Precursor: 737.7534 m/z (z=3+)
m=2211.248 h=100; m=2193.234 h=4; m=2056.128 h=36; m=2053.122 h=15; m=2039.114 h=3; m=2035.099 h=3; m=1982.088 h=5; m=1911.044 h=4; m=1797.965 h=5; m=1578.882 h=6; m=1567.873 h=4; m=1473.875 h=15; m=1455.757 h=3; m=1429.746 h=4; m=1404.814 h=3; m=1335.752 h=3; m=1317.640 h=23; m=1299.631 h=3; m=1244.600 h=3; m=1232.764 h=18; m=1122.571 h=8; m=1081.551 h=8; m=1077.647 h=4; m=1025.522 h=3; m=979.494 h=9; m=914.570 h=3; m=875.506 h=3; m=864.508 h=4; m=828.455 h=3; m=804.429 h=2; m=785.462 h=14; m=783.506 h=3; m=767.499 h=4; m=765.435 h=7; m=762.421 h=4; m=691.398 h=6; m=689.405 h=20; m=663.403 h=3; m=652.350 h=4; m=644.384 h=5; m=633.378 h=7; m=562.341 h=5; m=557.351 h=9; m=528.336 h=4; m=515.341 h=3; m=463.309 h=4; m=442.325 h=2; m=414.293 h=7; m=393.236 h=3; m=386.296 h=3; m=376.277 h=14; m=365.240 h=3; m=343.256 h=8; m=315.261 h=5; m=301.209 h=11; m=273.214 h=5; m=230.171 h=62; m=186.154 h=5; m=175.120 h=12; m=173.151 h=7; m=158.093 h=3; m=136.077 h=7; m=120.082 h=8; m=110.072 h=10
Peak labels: 376.28 -> y1+ | 562.34 -> y3+ | 633.38 -> y4+ | 762.42 -> y5+ | 875.51 -> y6+ | 1232.76 -> y7+ | 1404.81 -> y9+ | 1567.87 -> y10+ | 1797.97 -> y12+ | 1911.04 -> y13+ | 301.21 -> b1+ | 414.29 -> b2+ | 515.34 -> b3+ | 644.38 -> b4+ | 979.49 -> b7+ | 1578.88 -> b10+ | 273.21 -> a1+ | 386.30 -> a2+ | 2211.25 -> parent+ | 136.08 -> Y immonium | 230.17 -> tag ion
Best hit: (+229.16)-ALTEYGDK(+229.16)LEAGEK(+229.16)
Confidence: firm, 99%
Molecular formula: C90[13C]12H166N19[15N]3O31
Precursor mass error: -0.9 ppm
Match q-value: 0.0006
From protein: Chaperone protein DnaK (dnaK, Q0K757)
Protein positions: 550-563
Precursor neutral mass: 2210.238 Da

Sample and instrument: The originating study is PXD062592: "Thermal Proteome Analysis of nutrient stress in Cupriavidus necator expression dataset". The biological source of the sample is Cupriavidus necator H16. Sample details: strain: H16; material: cells. Cleaved with trypsin. These spectra were measured on Q Exactive. Fragments with a clear isotope pattern were recalculated as singly charged ions.